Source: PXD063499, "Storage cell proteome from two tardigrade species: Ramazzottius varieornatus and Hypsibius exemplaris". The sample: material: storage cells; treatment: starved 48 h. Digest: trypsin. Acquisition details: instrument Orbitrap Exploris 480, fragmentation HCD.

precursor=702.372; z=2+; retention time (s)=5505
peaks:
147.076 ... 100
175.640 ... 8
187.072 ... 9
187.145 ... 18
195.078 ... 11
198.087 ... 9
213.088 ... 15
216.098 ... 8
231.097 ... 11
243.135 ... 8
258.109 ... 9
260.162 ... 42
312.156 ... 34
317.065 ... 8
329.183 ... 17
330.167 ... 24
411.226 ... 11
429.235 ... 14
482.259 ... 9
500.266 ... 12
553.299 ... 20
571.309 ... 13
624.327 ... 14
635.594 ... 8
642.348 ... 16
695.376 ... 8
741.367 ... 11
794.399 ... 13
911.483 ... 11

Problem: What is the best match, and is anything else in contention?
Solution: ETVVAAASTVGSALQ [near certain, 99%]

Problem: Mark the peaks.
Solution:
147.076	y1+
260.162	y2+
312.156	b3-H2O+
330.167	b3+
553.299	b6-H2O+
329.183	GSAL internal
642.348	b7+
213.088	b2-H2O+
624.327	b7-H2O+
429.235	b4+
571.309	b6+
500.266	b5+
411.226	b4-H2O+
231.097	b2+
911.483	b10-H2O+
198.087	GSA-H2O internal
482.259	b5-H2O+
243.135	y2-NH3+
216.098	GSA internal

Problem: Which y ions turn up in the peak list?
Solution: y1 and y2.

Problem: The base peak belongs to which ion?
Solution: The m/z 147.076 peak is y1+, meaning the last residue (Q), charge 1+.

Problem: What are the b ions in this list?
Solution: b2, b3, b4, b5, b6 and b7.